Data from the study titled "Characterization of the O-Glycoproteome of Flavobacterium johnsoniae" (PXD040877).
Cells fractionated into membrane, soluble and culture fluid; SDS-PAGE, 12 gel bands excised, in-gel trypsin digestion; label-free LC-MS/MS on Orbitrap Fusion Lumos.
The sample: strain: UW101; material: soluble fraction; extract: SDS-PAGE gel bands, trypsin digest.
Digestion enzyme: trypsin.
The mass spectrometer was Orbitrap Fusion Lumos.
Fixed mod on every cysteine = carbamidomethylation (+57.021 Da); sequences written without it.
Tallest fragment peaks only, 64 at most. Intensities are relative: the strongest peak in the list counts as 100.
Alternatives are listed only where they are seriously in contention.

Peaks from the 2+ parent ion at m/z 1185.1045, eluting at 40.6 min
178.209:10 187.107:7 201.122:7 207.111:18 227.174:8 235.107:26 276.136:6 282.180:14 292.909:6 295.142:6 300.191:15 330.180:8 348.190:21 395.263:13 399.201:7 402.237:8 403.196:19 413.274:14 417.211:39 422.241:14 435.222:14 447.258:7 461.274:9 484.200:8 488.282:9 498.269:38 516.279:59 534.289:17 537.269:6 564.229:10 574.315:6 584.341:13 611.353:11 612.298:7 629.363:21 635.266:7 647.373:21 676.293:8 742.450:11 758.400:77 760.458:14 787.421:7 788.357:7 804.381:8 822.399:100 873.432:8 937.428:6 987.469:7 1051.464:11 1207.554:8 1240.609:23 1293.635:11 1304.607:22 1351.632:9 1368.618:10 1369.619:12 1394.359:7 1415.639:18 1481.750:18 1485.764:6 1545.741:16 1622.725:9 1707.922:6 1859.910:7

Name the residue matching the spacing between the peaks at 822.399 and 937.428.
The two peaks differ by 115.029; this matches aspartate (D), residue mass 115.027.

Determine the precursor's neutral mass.
The calculation (m/z − 1.00728) × 2 returns 2368.194 Da.

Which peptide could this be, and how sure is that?
SFISVLILQGM[Oxidation]INDPSTDM[Oxidation]KK - 99%

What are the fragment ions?
422.241 y(3); 537.269 y(4); 822.399 y(7); 937.428 y(8); 1051.464 y(9); 1368.618 y(12); 235.107 b(2); 348.190 b(3); 435.222 b(4); 534.289 b(5); 647.373 b(6); 760.458 b(7); 574.315 y(5)-CH4SO; 758.400 y(7)-CH4SO; 804.381 y(7)-H2O; 873.432 y(8)-CH4SO; 987.469 y(9)-CH4SO; 1304.607 y(12)-CH4SO; 676.293 y(12)-NH3++; 1545.741 y(14)-CH4SO; 330.180 b(3)-H2O; 417.211 b(4)-H2O; 516.279 b(5)-H2O; 629.363 b(6)-H2O; 742.450 b(7)-H2O; 207.111 a(2); 187.107 internal SV; 201.122 internal IS; 227.174 internal LI; 276.136 internal M[Oxidation]K; 282.180 internal ISV-H2O; 300.191 internal ISV; 413.274 internal ISVL; 447.258 internal FISV; 1369.619 y(12) iso1

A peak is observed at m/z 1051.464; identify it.
For m/z 1051.464, the assignment is y(9): the last 9 residues (NDPSTDMKK), charge 1+.

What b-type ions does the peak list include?
b2, b3, b4, b5, b6 and b7.

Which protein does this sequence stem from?
Hypothetical lipoprotein (Fjoh_4343, A5FBR6), residues 189 to 209.

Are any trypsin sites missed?
1, namely after K20.